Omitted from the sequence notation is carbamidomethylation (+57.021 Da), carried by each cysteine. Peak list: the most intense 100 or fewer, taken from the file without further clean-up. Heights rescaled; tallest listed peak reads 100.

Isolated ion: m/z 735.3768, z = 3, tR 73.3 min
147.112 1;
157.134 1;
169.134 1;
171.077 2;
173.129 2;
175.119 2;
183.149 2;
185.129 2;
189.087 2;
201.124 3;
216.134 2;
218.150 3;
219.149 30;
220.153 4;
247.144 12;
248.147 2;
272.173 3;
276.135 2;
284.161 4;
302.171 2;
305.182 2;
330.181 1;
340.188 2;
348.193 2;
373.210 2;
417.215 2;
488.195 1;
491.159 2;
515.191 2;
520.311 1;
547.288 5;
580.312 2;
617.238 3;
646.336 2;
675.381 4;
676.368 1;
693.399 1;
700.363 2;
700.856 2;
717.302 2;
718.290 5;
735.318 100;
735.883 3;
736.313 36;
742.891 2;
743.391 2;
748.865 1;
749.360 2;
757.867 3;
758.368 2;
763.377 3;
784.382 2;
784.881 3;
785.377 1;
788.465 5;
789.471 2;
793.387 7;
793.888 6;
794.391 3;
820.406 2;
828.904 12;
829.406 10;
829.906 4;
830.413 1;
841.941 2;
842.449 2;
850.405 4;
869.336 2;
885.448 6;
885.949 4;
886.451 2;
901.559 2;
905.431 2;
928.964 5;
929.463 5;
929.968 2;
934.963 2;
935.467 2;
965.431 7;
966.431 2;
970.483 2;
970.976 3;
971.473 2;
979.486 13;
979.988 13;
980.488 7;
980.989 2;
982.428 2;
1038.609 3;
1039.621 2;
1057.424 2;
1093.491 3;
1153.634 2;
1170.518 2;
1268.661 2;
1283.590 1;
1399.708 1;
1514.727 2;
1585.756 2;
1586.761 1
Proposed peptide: FVTSLAADMDDHILKNQSKA (very strong, 99%)
PTMs: none
Formula: C95H154N26O32S
Mass error: +6.5 ppm
Intensity explained: 51%
Backbone bonds with an ion: 15 of 19
Precursor neutral mass: 2203.109 Da
Labelled peaks:
219.15	a2
979.99	y18(2+) isotope
979.49	y18(2+)
828.90	y15(2+)
247.14	b2
829.41	y15(2+) isotope
793.39	y14(2+)
980.49	y18(2+) 2nd isotope
793.89	y14(2+) isotope
885.45	y16(2+)
547.29	y5
788.47	y7
928.96	y17(2+)
929.46	y17(2+) isotope
284.16	internal TSL-H2O
885.95	y16(2+) isotope
829.91	y15(2+) 2nd isotope
675.38	y6
220.15	a2 isotope
784.88	y14-NH3(2+)
201.12	y2-NH3
757.87	y13(2+)
1038.61	y9
970.98	y18-NH3(2+)
218.15	y2
794.39	y14(2+) 2nd isotope
305.18	y3
784.38	y14-H2O(2+)
980.99	y18(2+) 3rd isotope
758.37	y13(2+) isotope
348.19	b3
929.97	y17(2+) 2nd isotope
417.22	b4-H2O
971.47	y18-NH3(2+) isotope
886.45	y16(2+) 2nd isotope
970.48	y18-H2O(2+)
302.17	internal TSL
189.09	internal TS
820.41	b15-H2O(2+)
1514.73	y13
248.15	b2 isotope
373.21	internal TSLA
185.13	internal LA
216.13	internal SK
789.47	y7 isotope
1039.62	y9 isotope
749.36	y13-NH3(2+)
1585.76	y14
1268.66	y11
1153.63	y10
171.08	internal TS-H2O
1586.76	y14 isotope
1399.71	y12
330.18	b3-H2O
157.13	internal LA-CO
748.87	y13-H2O(2+)
785.38	y14-NH3(2+) isotope
830.41	y15(2+) 3rd isotope

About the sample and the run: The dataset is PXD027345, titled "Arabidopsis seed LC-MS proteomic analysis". Organism(s): Arabidopsis thaliana. Protease used: trypsin. Which instrument and fragmentation? Q Exactive HF and HCD.